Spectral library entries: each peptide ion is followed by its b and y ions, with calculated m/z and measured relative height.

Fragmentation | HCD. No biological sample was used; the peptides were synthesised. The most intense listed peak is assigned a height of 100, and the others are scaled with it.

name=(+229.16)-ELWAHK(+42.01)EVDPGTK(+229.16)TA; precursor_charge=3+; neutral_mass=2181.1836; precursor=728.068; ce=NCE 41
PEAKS
729.413[100] [b4]
803.482[92] [y6]
658.376[58] [b3]
472.297[45] [b2]
518.792[23] [b6^2]
583.314[23] [b7^2]
866.472[23] [b5]
359.213[22] [b1]
548.361[15] [y3]
706.430[15] [y5]
433.740[12] [b5^2]
649.408[10] [y4]
918.509[10] [y7]
402.245[6] [y6^2]
690.361[4] [b9^2]
1146.620[3] [y9]
1017.578[2] [y8]
1036.578[2] [b6]
1379.716[2] [b9]
//

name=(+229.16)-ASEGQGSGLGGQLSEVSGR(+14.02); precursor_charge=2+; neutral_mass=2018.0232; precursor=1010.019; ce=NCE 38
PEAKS
301.207[100] [b1]
517.282[84] [b3]
388.239[59] [b2]
432.257[55] [y4]
189.135[53] [y1]
702.362[53] [b5]
903.437[45] [b8]
574.303[39] [b4]
1016.521[37] [b9]
1003.517[36] [y10]
1317.676[31] [y14]
1502.756[31] [y16]
333.188[30] [y3]
759.383[28] [b6]
846.415[28] [b7]
648.331[27] [y6]
1258.623[25] [b12]
1173.622[19] [y12]
246.156[18] [y2]
946.495[18] [y9]
1073.542[18] [b10]
1718.830[17] [y18]
761.415[16] [y7]
1130.564[16] [b11]
561.299[13] [y5]
1260.654[13] [y13]
1116.601[9] [y11]
1371.707[9] [b13]
1587.781[9] [b15]
1631.798[8] [y17]
889.474[6] [y8]
1445.734[5] [y15]
1458.739[5] [b14]
1686.850[4] [b16]
1830.903[3] [b18]
816.403[2] [y17^2]
1773.882[2] [b17]
//

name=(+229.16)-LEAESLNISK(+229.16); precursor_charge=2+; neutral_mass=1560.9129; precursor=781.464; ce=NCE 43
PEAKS
472.297[100] [b2]
463.308[75] [y2]
343.254[68] [b1]
672.377[58] [b4]
376.276[53] [y1]
759.409[51] [b5]
543.334[42] [b3]
986.536[37] [b7]
690.435[25] [y4]
576.392[24] [y3]
872.493[21] [b6]
890.551[15] [y6]
803.519[10] [y5]
1090.631[8] [y8]
1099.620[7] [b8]
1219.673[6] [y9]
1019.593[4] [y7]
1186.652[3] [b9]
//

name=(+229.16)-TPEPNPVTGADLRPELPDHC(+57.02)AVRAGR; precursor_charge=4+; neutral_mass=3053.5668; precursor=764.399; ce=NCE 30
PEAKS
463.741[100] [y8^2]
1065.578[60] [b8]
582.978[53] [y15^3]
1065.057[53] [b18^2]
331.218[27] [b1]
768.409[20] [b5]
833.428[20] [y23^3]
908.793[20] [y25^3]
1308.663[20] [b11]
557.313[13] [b3]
739.370[7] [y13^2]
1046.029[7] [y19^2]
//

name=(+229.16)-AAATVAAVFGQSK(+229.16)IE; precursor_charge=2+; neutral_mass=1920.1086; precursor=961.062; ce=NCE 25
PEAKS
887.535[100] [b14^2]
830.993[56] [b13^2]
643.398[44] [b5]
884.540[42] [b8]
1037.583[34] [y7]
890.514[33] [y6]
714.435[30] [b6]
785.472[29] [b7]
443.282[23] [b3]
544.329[21] [b4]
1031.609[20] [b9]
1278.725[17] [y10]
372.244[16] [b2]
1136.651[15] [y8]
1207.688[14] [y9]
301.207[13] [b1]
705.434[13] [y4]
618.402[7] [y3]
833.493[6] [y5]
1377.794[5] [y11]
1088.630[4] [b10]
1216.689[3] [b11]
1478.842[3] [y12]
1549.879[2] [y13]
1620.916[2] [y14]
//

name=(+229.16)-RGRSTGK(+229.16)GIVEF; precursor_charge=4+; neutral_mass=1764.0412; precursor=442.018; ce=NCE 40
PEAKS
420.263[100] [b8^3]
166.086[64] [y1]
457.958[59] [b9^3]
443.293[47] [b2]
343.717[13] [b4^2]
490.980[11] [b10^3]
401.256[6] [b7^3]
533.995[6] [b11^3]
629.891[5] [b8^2]
300.201[4] [b3^2]
441.592[3] [y10^3]
686.426[3] [b4]
//

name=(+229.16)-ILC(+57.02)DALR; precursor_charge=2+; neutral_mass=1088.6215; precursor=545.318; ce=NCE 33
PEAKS
359.240[100] [y3]
731.396[72] [b4]
175.119[61] [y1]
802.433[30] [b5]
343.254[26] [b1]
747.382[17] [y6]
456.338[14] [b2]
915.517[13] [b6]
634.298[6] [y5]
616.369[5] [b3]
288.203[3] [y2]
474.267[3] [y4]
//